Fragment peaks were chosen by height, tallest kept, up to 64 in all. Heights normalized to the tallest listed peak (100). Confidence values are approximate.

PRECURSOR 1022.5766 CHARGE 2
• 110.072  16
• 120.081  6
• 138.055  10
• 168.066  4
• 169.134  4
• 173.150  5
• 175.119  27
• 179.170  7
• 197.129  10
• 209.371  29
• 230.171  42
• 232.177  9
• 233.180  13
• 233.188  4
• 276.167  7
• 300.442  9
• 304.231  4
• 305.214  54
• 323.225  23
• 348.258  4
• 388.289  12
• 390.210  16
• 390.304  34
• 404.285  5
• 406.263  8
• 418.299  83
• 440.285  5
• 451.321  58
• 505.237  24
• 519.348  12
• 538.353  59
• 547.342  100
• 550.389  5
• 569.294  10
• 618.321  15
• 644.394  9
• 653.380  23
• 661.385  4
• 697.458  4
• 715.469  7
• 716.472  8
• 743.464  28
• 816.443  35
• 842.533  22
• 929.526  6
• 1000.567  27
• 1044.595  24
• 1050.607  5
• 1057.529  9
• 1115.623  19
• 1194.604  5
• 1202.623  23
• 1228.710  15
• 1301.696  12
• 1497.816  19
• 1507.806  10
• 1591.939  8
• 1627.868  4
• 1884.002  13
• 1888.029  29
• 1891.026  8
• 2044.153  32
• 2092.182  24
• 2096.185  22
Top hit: [TMTpro]-LEPVVSDAIYDSK[TMTpro]
Confidence in the match: almost certain
Elemental formula: C80[13C]14H152N16[15N]4O29
Calculated monoisotopic mass: 2043.1385 Da
Error: +0.1 ppm
Backbone bonds with an ion: 11 of 12
Species: Homo sapiens
Measured neutral mass: 2043.139 Da
Stretches of unproven order: S6-D7
Identified fragments: 451.32 is y_1, 538.35 is y_2, 653.38 is y_3, 816.44 is y_4, 929.53 is y_5, 1000.57 is y_6, 1202.62 is y_8, 1301.70 is y_9, 1497.82 is y_11, 418.30 is b_1, 547.34 is b_2, 644.39 is b_3, 743.46 is b_4, 842.53 is b_5, 1044.60 is b_7, 1115.62 is b_8, 1228.71 is b_9, 390.30 is a_1, 519.35 is a_2, 715.47 is a_4, 2044.15 is precursor, 169.13 is int. PV-CO, 197.13 is int. PV, 569.29 is int. PVVSDA, 305.21 is whole tag

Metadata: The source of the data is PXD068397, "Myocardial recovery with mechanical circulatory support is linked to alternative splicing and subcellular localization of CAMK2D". Sample: Homo sapiens. The peptides come from proteins digested with trypsin. Recorded on Q Exactive HF-X. The peak lists were processed by MaxQuant, which moves fragments of known charge to their 1+ m/z.